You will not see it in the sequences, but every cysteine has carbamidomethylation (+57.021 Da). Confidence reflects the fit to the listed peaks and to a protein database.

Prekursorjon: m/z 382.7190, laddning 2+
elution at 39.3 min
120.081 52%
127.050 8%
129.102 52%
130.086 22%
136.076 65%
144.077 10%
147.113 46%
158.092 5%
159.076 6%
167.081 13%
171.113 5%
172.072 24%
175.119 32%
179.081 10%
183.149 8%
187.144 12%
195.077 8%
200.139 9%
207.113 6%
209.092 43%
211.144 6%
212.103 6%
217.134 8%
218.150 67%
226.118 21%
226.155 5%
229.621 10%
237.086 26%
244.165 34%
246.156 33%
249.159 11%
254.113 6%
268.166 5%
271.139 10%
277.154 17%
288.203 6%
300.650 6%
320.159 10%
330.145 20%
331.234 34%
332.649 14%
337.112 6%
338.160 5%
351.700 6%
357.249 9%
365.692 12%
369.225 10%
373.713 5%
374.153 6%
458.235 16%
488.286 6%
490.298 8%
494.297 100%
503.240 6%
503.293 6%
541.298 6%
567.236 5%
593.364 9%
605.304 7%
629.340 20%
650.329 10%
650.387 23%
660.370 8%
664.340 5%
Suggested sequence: NGVYLAK (prob. 99%)
Calculated mass: 763.4228 Da; Bond coverage: 6 of 6; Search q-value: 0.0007; Observed mass: 763.423 Da; Order taken from the database: none
Matched peaks:
120.081 52% ?
127.050 8% ?
129.102 52% y1-H2O+
130.086 22% y1-NH3+
136.076 65% immonium Y
144.077 10% a2+
147.113 46% y1+
158.092 5% ?
159.076 6% ?
167.081 13% ?
171.113 5% ?
172.072 24% b2+
175.119 32% ?
179.081 10% ?
183.149 8% ?
187.144 12% ?
195.077 8% ?
200.139 9% y2-H2O+
207.113 6% ?
209.092 43% ?
211.144 6% ?
212.103 6% ?
217.134 8% ?
218.150 67% y2+
226.118 21% ?
226.155 5% ?
229.621 10% ?
237.086 26% ?
244.165 34% ?
246.156 33% ?
249.159 11% ?
254.113 6% b3-NH3+
268.166 5% ?
271.139 10% b3+
277.154 17% ?
288.203 6% ?
300.650 6% ?
320.159 10% GVY internal
330.145 20% ?
331.234 34% y3+
332.649 14% ?
337.112 6% ?
338.160 5% ?
351.700 6% ?
357.249 9% ?
365.692 12% ?
369.225 10% ?
373.713 5% parent-H2O++
374.153 6% ?
458.235 16% ?
488.286 6% ?
490.298 8% ?
494.297 100% y4+
503.240 6% ?
503.293 6% ?
541.298 6% ?
567.236 5% ?
593.364 9% y5+
605.304 7% ?
629.340 20% ?
650.329 10% ?
650.387 23% y6+
660.370 8% ?
664.340 5% ?

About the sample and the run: The specimen is from Homo sapiens. The sample: strain: LX-2; material: hepatic stellate cells (live-cell labeling); comparison: 20 µM DP-PT probe versus 20 µM DP-PT probe plus 100 µM DP. enzyme=trypsin. The spectra come from Q Exactive, and fragmentation was by HCD.